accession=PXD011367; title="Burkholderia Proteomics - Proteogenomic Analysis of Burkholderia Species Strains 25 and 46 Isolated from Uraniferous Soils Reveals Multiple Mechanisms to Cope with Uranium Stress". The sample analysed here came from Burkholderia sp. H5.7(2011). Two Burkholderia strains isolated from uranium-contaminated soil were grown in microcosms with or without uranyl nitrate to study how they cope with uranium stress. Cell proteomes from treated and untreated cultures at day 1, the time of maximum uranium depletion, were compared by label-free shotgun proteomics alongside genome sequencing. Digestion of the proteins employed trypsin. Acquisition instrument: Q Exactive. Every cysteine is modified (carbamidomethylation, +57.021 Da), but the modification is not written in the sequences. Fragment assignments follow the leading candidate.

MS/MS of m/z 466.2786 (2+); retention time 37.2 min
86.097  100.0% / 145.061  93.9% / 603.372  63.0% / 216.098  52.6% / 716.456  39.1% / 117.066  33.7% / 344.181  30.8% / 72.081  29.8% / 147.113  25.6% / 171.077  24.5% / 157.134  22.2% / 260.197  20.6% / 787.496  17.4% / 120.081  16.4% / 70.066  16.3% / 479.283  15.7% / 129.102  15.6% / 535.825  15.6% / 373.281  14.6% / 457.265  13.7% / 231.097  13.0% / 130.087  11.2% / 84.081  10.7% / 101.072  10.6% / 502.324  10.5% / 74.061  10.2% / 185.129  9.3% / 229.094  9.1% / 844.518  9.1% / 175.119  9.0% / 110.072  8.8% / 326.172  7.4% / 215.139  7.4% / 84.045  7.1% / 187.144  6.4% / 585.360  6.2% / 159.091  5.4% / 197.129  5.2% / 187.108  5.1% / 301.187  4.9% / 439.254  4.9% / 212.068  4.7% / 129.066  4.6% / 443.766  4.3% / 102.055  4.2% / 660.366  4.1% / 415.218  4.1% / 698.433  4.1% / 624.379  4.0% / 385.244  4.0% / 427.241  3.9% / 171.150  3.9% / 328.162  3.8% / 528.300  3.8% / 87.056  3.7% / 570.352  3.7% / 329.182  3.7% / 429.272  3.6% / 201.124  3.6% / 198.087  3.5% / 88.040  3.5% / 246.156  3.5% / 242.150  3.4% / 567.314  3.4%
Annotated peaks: immonium T (74.061), immonium E-H2O (84.045), immonium K-NH3 (84.081), immonium L/I (86.097), internal GA-CO (101.072), immonium E (102.055), a2 (117.066), internal GA (129.066), y1-H2O (129.102), y1-NH3 (130.087), b2 (145.061), y1 (147.113), internal AL-CO (157.134), internal AL (185.129), internal LT-CO (187.144), internal LT-H2O (197.129), b3-H2O (198.087), internal LT (215.139), b3 (216.098), internal TE (231.097), internal GAL (242.150), y2 (260.197), a4 (301.187), internal LTE-H2O (326.172), b4 (329.182), internal LTE (344.181), y3 (373.281), y7-H2O 2+ (385.244), internal ALTE (415.218), internal LTEL (457.265), y4 (502.324), y5-H2O (585.360), y5 (603.372), y6 (716.456), y7 (787.496), y8 (844.518)
Peptide: SGALTELLK
Estimated probability: 99%
Could also be: none
Modified residues: none
Molecular formula: C41H74N10O14
Precursor error: +4.3 ppm
Bond coverage: 8 of 8
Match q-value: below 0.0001
Measured neutral mass: 930.543 Da
Order taken from the database: none